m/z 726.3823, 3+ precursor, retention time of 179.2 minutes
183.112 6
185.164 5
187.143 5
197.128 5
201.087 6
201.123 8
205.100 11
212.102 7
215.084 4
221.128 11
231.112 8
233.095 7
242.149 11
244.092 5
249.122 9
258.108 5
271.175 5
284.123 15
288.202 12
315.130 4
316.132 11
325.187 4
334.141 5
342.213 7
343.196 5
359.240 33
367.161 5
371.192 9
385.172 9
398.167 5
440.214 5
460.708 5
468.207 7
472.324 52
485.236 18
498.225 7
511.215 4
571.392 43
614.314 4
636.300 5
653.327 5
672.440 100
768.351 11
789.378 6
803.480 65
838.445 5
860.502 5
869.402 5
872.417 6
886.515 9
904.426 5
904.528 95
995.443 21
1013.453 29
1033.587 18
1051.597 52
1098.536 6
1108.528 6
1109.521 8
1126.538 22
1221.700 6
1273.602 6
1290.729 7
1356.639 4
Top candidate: LGAENPADTSGLFTMTVLALR
Confidence in the match: almost certain
Alternative assignments: none close
Calculated mass: 2176.1198 Da | Mass error: +2.4 ppm | Intensity explained: 91% | Bond coverage: 16 of 20 | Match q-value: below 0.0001 | Source protein: Glycogen phosphorylase family protein (CT1596, Q8KC30) | Position in protein: 337-357 | Precursor neutral mass: 2176.125 Da | Order not fixed by the main ion series: L1-A3, P6-A7, L20-R21
Assigned peaks: 288.202 = y2, 359.240 = y3, 472.324 = y4, 571.392 = y5, 672.440 = y6, 803.480 = y7, 904.528 = y8, 1051.597 = y9, 1221.700 = y11, 242.149 = b3, 371.192 = b4, 485.236 = b5, 653.327 = b7, 768.351 = b8, 869.402 = b9, 1013.453 = b11, 1126.538 = b12, 1273.602 = b13, 271.175 = y2-NH3, 342.213 = y3-NH3, 886.515 = y8-H2O, 1033.587 = y9-H2O, 1290.729 = y12-H2O, 838.445 = y16-NH3(2+), 468.207 = b5-NH3, 636.300 = b7-NH3, 995.443 = b11-H2O, 1108.528 = b12-H2O, 1356.639 = b14-H2O, 343.196 = a4, 1098.536 = a12, 183.112 = internal TV-H2O, 201.087 = internal AE, 201.123 = internal TV, 205.100 = internal TM-CO, 212.102 = internal NP, 215.084 = internal TM-H2O, 221.128 = internal FT-CO, 231.112 = internal FT-H2O, 233.095 = internal TM, 244.092 = internal EN, 249.122 = internal FT, 258.108 = internal GAE, 284.123 = internal PAD, 315.130 = internal AEN, 316.132 = internal TMT-H2O, 334.141 = internal TMT, 385.172 = internal PADT, 398.167 = internal NPAD

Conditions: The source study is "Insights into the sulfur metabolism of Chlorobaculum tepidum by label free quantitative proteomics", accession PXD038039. The biological material was derived from Chlorobaculum tepidum TLS. Conditions of this sample: material: whole cell lysate; time: 40 hours post incubation. The protein sample was treated with trypsin for digestion. Precursors were fragmented using HCD.